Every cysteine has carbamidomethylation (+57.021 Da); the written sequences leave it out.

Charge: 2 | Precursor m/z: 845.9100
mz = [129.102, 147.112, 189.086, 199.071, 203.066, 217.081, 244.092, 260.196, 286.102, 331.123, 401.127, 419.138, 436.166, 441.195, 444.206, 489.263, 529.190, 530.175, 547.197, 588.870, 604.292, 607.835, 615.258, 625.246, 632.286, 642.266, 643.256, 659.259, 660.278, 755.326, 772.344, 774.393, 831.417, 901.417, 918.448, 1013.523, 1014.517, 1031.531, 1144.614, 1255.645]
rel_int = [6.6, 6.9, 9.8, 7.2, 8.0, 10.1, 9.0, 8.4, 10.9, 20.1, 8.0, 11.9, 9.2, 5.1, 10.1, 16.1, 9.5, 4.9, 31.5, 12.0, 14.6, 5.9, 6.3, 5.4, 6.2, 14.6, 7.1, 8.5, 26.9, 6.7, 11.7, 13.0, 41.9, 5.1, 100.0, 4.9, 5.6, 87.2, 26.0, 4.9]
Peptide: DTSDQIISGGIDNDIK (secure, 99%)
Molecular formula: C69H115N19O30 | Theoretical neutral mass: 1689.8057 Da | Precursor error: -0.2 ppm | Matched intensity: 89% | Order not shown by the fragments: D1-T2, S3-D4, G10-I11, N13-D14
Matched peaks:
| m/z | ion |
|---|---|
| 129.102 | y1-H2O |
| 147.112 | y1 |
| 189.086 | a2 |
| 199.071 | b2-H2O |
| 203.066 | int(SD) |
| 217.081 | b2 |
| 244.092 | int(DQ) |
| 260.196 | y2 |
| 286.102 | b3-H2O |
| 331.123 | int(SDQ) |
| 401.127 | b4-H2O |
| 419.138 | b4 |
| 444.206 | int(SDQI) |
| 489.263 | y4 |
| 529.190 | b5-H2O |
| 530.175 | b5-NH3 |
| 547.197 | b5 |
| 604.292 | y5 |
| 632.286 | a6 |
| 642.266 | b6-H2O |
| 643.256 | b6-NH3 |
| 660.278 | b6 |
| 774.393 | y7 |
| 831.417 | y8 |
| 901.417 | y9-NH3 |
| 918.448 | y9 |
| 1013.523 | y10-H2O |
| 1014.517 | y10-H2O 13C |
| 1031.531 | y10 |
| 1144.614 | y11 |
| 1255.645 | y12-NH3 |

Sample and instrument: Sample species: Homo sapiens. The technique used to fragment the peptides was HCD.